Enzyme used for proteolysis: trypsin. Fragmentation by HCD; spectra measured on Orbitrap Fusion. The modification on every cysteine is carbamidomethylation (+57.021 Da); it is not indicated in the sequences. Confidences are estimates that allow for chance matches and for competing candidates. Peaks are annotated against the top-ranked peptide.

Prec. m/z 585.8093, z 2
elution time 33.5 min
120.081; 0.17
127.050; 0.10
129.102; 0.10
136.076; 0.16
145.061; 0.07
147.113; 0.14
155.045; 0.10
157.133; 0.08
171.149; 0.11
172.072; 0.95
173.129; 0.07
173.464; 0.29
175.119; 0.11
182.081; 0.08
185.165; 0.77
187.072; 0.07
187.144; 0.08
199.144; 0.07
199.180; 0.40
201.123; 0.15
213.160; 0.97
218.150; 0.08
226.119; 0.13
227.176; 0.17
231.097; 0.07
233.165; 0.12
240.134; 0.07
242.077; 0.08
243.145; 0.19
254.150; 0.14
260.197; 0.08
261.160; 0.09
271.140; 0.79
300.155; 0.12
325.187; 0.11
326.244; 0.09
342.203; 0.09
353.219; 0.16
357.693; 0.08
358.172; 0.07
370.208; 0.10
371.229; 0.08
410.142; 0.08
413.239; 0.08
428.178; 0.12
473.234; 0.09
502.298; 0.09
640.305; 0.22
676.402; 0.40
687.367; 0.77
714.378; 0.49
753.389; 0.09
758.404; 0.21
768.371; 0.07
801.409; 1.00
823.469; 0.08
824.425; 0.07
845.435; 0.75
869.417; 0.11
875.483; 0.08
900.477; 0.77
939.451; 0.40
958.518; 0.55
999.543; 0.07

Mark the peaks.
175.119 is y1 | 502.298 is y4 | 714.378 is y6 | 357.693 is y6++ | 801.409 is y7 | 900.477 is y8 | 999.543 is y9 | 172.072 is b2 | 271.140 is b3 | 370.208 is b4 | 155.045 is b2-NH3 | 243.145 is a3

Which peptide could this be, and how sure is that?
GNVVSPDDLVR
Reliability: 99%
Also possible: none
Looks chimeric with: VLISAPAGSDLK, charge 2, m/z 585.84; its peaks: 147.113 is y1 | 213.160 is b2 | 260.197 is y2 | 326.244 is b3 | 687.367 is y7 | 758.404 is y8 | 845.435 is y9 | 958.518 is y10